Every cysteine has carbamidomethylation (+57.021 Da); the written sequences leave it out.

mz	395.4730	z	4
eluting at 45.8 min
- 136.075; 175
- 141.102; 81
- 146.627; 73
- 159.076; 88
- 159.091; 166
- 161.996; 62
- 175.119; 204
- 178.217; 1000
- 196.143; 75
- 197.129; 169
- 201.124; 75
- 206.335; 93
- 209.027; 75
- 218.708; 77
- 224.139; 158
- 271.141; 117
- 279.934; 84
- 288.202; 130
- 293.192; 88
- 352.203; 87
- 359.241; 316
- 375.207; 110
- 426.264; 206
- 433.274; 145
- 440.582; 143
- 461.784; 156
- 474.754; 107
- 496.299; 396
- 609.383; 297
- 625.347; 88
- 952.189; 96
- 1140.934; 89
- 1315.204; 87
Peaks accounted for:
- y1, 175.119
- y2, 288.202
- y3, 359.241
- y4, 496.299
- y5, 609.383
- y6++, 426.264
- y7++, 461.784
- b2-H2O, 224.139
Shortlist:
1. QLQESAAK(+114.04)LHALR | 99%
Modified residues: a diglycine remnant of ubiquitin on K8
Chemical formula: C67H115N23O21
Calculated mass: 1577.8638 Da
Bond coverage: 7 of 12
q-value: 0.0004
Neutral mass: 1577.863 Da
Stretches of unproven order: Q1-A6

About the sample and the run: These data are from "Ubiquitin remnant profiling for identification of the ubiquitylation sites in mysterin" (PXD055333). Sample origin: Homo sapiens. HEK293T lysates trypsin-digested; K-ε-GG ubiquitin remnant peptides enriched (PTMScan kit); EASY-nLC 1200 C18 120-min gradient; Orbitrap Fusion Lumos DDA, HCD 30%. Sample details: strain: HEK293T; material: cells; genotype: mysterin ATPase mutant (K2426A/K2775A) overexpression; extract: K-ε-GG ubiquitin remnant peptide enrichment. Protease: trypsin. Instrument: Orbitrap Fusion Lumos; fragmentation: HCD.